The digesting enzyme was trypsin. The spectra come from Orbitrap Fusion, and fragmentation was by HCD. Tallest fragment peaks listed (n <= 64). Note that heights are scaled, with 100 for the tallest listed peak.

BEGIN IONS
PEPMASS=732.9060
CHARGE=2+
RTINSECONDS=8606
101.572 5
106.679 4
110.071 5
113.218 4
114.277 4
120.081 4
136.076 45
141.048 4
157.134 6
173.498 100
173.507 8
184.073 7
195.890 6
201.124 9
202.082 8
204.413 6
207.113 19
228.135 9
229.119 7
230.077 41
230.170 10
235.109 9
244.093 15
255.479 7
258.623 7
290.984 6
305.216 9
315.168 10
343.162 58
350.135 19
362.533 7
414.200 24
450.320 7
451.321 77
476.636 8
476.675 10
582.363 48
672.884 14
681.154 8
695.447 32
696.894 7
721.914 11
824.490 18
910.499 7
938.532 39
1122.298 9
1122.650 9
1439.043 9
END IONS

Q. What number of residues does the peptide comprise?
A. Number of residues: 10.

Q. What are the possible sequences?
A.
* NDIAINELMK[TMTpro] (99%)

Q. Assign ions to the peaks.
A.
451.321,y1
582.363,y2
695.447,y3
824.490,y4
938.532,y5
1122.650,y7
230.077,b2
343.162,b3
414.200,b4
202.082,a2
315.168,a3
201.124,DI-CO internal
228.135,IN internal
229.119,DI internal
244.093,NE internal
305.216,intact tag

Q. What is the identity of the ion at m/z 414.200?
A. That's b4 at m/z 414.200, in other words the first 4 residues (NDIA), charge 1+.

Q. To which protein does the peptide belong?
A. 26S proteasome non-ATPase regulatory subunit 7 (Psmd7, P26516), residues 104 to 113.

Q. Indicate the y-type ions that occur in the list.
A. y1, y2, y3, y4, y5 and y7.

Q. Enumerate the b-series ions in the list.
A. b2, b3 and b4.